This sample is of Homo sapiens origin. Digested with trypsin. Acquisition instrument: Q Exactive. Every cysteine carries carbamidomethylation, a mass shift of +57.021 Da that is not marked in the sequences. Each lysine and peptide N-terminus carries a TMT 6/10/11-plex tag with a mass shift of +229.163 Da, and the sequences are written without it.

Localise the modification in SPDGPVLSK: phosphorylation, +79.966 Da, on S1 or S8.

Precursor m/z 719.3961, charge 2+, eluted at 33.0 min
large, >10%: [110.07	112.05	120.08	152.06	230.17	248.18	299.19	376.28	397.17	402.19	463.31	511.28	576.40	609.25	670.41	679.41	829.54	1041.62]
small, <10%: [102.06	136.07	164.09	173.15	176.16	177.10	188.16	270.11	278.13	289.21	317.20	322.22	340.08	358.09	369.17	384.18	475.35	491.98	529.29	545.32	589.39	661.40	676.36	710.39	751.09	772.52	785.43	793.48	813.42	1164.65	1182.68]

S1 fits b1 at 397.17, y6 at 829.54 and y8 at 1041.62; the alternative, S8, fails to. The modified site is S1, giving S[+79.9663]PDGPVLSK.

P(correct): 0.99
Ion assignments:
376.28: y1
463.31: y2
576.40: y3
772.52: y5
829.54: y6
1041.62: y8
397.17: b1
609.25: b3
511.28: b3-H3PO4
369.17: a1
670.41: p-H3PO4++
710.39: p-H2O++
270.11: int(PDG)
230.17: tag ion